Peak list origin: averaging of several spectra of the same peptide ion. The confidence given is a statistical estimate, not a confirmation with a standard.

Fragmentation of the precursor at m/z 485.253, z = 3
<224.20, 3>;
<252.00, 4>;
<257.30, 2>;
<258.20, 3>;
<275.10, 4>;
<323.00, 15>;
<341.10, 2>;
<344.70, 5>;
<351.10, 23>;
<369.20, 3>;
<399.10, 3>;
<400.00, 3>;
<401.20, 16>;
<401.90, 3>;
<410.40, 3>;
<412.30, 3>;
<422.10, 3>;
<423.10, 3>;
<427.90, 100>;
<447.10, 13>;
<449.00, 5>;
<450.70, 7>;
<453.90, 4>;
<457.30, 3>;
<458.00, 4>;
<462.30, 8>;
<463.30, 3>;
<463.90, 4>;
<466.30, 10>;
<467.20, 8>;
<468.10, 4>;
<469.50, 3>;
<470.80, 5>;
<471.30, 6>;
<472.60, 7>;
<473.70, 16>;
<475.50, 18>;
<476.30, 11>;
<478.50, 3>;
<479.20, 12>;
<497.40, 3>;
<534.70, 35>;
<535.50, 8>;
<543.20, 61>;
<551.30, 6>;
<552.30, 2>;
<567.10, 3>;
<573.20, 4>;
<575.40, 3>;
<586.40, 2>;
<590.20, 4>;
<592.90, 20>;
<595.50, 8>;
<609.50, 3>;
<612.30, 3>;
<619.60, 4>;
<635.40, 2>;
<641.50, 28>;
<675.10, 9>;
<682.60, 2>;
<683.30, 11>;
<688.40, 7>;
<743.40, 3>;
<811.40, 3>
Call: DGPVQGVIHFEQK, confident
Modifications: none; Chemical formula: C65H100N18O20; Share of listed intensity explained: 48%; Cleavages seen: 8 of 12; Protein: Superoxide dismutase [Cu-Zn] (Sod1, P07632); Protein positions: 12-24; Taxon: Rattus norvegicus
Peak identities: [(427.90, "y11+++"), (543.20, "y9++"), (641.50, "y11++"), (351.10, "b4-H2O"), (592.90, "y10++"), (401.20, "y6++"), (447.10, "y12+++"), (688.40, "y5"), (551.30, "y4"), (275.10, "y2"), (369.20, "b4"), (552.30, "y4 isotope")]

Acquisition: Sample source (organism): Rattus norvegicus. Fragmentation was carried out by CID. MS2 resolution: low (0.5 m/z tolerance).